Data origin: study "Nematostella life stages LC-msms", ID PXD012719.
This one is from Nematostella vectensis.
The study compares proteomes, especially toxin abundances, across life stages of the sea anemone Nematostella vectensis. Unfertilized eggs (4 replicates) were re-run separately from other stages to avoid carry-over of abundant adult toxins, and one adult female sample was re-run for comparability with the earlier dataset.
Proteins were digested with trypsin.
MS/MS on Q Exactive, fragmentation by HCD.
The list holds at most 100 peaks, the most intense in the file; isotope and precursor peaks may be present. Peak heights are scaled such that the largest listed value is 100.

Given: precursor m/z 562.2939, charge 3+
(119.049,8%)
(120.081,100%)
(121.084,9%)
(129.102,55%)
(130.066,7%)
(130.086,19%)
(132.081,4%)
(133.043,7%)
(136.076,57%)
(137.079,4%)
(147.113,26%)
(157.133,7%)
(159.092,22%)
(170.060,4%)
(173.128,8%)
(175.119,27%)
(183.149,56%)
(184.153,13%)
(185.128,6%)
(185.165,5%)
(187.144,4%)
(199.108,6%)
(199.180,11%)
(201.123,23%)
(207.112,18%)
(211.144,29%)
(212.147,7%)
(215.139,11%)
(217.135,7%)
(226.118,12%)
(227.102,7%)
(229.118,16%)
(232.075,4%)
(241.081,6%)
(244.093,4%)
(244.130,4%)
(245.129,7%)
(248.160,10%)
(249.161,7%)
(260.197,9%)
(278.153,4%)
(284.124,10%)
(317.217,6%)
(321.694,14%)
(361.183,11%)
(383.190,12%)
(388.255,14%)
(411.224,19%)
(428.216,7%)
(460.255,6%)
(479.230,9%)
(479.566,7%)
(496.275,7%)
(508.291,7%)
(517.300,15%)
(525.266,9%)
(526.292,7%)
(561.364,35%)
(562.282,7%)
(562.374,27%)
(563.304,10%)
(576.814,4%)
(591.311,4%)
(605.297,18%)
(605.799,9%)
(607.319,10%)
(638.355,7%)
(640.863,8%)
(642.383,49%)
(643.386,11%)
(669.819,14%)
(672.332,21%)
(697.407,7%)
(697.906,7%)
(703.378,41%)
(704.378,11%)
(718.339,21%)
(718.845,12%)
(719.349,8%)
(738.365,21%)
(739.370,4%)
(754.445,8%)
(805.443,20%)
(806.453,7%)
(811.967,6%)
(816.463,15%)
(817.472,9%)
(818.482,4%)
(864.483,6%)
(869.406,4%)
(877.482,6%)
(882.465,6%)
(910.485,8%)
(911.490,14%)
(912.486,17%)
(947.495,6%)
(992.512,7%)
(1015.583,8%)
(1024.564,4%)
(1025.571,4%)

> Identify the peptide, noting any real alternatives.
PIAEPTEMLWEAGIK
Confidence: 99%

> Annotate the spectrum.
147.113 y1 +K, 260.197 y2 +I, 317.217 y3 +G, 388.255 y4 +A, 517.300 y5 +E, 703.378 y6 +W, 816.463 y7 +L, 947.495 y8 +M, 211.144 b2 +PI, 411.224 b4 +AE, 738.365 b7 +PTE, 869.406 b8 +M, 129.102 y1-H2O, 130.086 y1-NH3, 591.311 b6-H2O, 183.149 a2, 159.092 imm(W), 184.153 a2 13C, 212.147 b2 13C, 704.378 y6 13C, 739.370 b7 13C, 817.472 y7 13C, 818.482 y7 13C2